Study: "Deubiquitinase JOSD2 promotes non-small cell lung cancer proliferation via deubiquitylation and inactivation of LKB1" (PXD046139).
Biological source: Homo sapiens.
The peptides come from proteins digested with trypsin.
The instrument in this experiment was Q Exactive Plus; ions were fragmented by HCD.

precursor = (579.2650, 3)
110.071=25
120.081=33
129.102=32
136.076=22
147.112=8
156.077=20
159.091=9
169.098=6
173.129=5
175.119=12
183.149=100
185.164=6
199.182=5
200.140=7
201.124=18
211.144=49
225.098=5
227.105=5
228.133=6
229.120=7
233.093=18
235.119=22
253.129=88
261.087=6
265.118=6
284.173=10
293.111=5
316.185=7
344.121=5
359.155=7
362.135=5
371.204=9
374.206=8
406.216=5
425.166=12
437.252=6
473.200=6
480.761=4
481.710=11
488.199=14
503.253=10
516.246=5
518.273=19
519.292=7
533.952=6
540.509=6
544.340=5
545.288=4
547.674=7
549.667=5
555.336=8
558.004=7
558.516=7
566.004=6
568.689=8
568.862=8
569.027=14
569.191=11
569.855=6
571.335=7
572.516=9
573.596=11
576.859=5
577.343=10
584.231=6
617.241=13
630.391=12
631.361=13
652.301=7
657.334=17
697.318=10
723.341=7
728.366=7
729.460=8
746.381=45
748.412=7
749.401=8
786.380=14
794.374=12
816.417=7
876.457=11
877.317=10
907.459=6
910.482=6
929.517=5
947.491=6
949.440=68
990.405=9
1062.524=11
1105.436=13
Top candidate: KDDEEN[Ammonia-loss]YLDLFSHK [likely, 65%]; another sequence or form [unlikely, 35%]
Precursor neutral mass: 1734.773 Da
Peaks accounted for:
110.071 imm H
120.081 imm F
129.102 y1-H2O
136.076 imm Y
147.112 y1
227.105 b2-NH3
284.173 y2
316.185 y5^2+
359.155 b3
371.204 y3
488.199 b4
503.253 y8-NH3^2+
518.273 y4
573.596 parent-NH3^3+
617.241 b5
631.361 y5
728.366 y6-H2O
746.381 y6
877.317 b7
990.405 b8
1105.436 b9